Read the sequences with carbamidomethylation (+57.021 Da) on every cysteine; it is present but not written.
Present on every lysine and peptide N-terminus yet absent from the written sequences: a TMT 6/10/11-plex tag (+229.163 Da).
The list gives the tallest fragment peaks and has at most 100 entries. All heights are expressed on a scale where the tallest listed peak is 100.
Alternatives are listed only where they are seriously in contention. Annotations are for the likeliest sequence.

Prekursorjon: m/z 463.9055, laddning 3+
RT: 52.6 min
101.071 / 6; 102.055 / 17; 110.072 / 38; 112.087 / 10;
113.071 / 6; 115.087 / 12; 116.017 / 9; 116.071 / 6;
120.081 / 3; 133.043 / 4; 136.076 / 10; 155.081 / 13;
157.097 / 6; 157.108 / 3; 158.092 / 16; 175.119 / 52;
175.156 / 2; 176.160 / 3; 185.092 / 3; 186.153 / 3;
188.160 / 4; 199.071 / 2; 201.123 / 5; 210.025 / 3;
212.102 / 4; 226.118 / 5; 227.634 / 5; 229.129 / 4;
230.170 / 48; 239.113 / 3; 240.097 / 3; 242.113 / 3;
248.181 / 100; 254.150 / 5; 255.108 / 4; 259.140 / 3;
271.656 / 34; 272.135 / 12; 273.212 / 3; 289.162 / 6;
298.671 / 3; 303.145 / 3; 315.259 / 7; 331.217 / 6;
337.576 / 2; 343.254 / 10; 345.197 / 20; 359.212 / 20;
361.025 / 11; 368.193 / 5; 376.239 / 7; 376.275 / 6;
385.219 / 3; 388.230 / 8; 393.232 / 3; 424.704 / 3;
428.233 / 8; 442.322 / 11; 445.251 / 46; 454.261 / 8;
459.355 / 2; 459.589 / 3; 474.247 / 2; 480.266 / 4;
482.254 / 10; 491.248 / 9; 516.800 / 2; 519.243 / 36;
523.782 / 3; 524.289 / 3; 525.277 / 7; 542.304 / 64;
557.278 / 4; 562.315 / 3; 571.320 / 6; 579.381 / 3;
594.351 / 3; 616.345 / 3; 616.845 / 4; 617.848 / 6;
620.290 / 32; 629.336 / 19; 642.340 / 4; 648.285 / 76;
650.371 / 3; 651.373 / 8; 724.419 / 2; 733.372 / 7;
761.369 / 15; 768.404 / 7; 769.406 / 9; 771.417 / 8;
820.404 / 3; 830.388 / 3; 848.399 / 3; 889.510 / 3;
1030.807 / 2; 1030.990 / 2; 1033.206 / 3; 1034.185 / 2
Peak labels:
ion	m/z
y1	175.119
y2	289.162
y3	388.230
y4	445.251
y5	542.304
y5^2+	271.656
y6	629.336
b1	359.212
b2	519.243
b3	648.285
b4	761.369
b5	848.399
y1-H2O	157.108
y1-NH3	158.092
y2-NH3	272.135
y5-NH3	525.277
b5-H2O	830.388
a1	331.217
a2	491.248
a3	620.290
a4	733.372
a5	820.404
int PG	155.081
int GV	157.097
int SP	185.092
int LS	201.123
int SPG	242.113
int PGV	254.150
int PGVN	368.193
imm(E)	102.055
imm(R-NH3)	112.087
imm(C(cam))	133.043
cleaved tag	230.170
Peptide matches:
1. ECELSPGVNR - 99%
Chemical formula: C54[13C]4H97N16[15N]O20S; Precursor error: +1.8 ppm; Explained intensity: 56%; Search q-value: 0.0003; Protein: Serrate RNA effector molecule homolog (Srrt, Q99MR6); Position in protein: 488-497; Species: Mus musculus; Residues whose order the peaks leave open: none

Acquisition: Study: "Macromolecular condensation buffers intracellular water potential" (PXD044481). Organism(s): Mus musculus. Sample details: material: primary lung fibroblasts; tmt channels: control, hypoosmotic, hyperosmotic, low temperature, high temperature (duplicates) mixed in one run. Digestion of the proteins employed trypsin. The spectra come from Q Exactive, and fragmentation was by HCD.